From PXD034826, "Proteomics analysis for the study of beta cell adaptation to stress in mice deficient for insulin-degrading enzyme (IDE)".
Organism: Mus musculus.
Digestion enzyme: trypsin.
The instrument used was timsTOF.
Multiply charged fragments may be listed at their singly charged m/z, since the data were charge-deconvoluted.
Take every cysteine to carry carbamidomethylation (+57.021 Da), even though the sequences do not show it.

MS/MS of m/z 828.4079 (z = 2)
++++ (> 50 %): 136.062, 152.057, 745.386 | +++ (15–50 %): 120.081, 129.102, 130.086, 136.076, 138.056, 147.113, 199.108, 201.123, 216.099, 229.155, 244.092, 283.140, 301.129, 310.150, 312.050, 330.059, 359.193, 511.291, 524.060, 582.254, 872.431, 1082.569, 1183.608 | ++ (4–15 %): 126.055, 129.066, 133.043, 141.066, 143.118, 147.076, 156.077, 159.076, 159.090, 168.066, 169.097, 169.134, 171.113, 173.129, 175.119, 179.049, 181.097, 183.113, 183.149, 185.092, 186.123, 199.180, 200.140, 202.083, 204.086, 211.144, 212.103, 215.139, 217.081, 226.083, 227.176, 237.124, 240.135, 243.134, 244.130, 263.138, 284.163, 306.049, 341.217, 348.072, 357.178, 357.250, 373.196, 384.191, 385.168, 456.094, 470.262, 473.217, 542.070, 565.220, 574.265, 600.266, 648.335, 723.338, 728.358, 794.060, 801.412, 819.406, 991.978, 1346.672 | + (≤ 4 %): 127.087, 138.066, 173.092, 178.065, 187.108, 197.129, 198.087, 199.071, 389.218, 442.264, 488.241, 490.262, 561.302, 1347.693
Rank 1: TAHYTPLPCGSNPLK
Confidence: good
PTMs: only the fixed ones | Explained intensity: 21% | Bond coverage: 7 of 14 | Organism: Mus musculus | Order taken from the database: T1-A2, P6-L7, P8-N12, P13-L14
Explained peaks: 129.102 -> y1-H2O; 130.086 -> y1-NH3; 133.043 -> imm(C(cam)); 136.076 -> imm(Y); 147.113 -> y1; 173.092 -> b2; 310.150 -> b3; 357.250 -> y3; 473.217 -> b4; 574.265 -> b5; 819.406 -> precursor-H2O²⁺; 872.431 -> y8; 1082.569 -> y10; 1183.608 -> y11; 1346.672 -> y12